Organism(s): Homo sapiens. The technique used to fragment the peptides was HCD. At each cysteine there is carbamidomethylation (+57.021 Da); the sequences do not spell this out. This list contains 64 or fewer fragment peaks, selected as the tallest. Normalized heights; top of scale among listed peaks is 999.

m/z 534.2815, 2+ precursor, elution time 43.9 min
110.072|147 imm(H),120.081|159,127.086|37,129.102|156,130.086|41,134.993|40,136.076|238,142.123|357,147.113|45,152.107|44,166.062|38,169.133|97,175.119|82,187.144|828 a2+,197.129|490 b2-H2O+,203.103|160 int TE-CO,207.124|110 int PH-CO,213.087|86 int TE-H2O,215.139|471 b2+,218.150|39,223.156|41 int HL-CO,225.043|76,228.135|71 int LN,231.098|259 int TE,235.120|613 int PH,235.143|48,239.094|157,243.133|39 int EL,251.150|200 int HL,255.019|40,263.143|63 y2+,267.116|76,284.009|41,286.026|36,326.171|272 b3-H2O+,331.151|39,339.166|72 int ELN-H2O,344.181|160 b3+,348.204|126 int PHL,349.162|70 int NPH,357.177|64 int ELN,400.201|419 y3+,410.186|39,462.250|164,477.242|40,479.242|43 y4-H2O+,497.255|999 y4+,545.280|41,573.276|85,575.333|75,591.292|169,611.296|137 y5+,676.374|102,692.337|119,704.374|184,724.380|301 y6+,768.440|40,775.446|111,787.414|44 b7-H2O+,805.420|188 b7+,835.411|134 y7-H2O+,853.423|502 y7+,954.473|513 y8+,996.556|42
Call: ITELNPHLM
Match confidence: very high
Chemical formula: C47H78N12O14S
Explained intensity: 71%
Bond coverage: 7 of 8
Observed mass: 1066.548 Da
Residues the ladder does not order: L8-M9